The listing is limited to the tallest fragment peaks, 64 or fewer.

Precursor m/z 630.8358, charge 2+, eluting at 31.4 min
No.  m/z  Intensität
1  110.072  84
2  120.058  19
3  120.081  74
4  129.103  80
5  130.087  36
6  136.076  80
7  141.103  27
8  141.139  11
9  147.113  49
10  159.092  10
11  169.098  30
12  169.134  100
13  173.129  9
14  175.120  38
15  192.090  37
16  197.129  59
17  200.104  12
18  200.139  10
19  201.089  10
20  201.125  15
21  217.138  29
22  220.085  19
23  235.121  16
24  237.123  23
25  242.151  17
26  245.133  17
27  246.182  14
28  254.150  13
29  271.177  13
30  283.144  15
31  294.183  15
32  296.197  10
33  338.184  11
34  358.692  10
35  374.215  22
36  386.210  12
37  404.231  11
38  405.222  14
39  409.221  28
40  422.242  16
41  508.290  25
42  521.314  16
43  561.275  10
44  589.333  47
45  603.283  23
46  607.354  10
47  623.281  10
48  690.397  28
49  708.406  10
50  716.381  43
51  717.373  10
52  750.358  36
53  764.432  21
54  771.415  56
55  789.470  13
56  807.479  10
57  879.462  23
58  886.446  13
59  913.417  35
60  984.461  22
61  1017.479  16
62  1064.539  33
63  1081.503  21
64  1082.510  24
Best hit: [Delta:H(2)C(2)]-VAGQDGSVVQFK [probable, 85%]
Mods: an acetaldehyde adduct on the N-terminus
Monoisotopic mass: 1259.6510 Da
Matched intensity: 33%
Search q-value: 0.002
Annotation: 147.113 (y1), 294.183 (y2), 422.242 (y3), 521.314 (y4), 764.432 (y7), 879.462 (y8), 1064.539 (y10), 197.129 (b2), 254.150 (b3), 129.103 (y1-H2O), 130.087 (y1-NH3), 404.231 (y3-H2O), 623.281 (b7-H2O), 169.134 (a2), 120.081 (F immonium)

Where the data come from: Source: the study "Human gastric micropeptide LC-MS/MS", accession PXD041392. The sample was obtained from Homo sapiens. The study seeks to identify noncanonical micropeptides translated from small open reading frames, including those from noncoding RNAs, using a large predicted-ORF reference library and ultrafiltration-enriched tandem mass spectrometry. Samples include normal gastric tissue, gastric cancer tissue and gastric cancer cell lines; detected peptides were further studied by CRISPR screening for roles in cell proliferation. Proteolysis: trypsin. Precursors were fragmented using HCD; instrument: Orbitrap Fusion Lumos.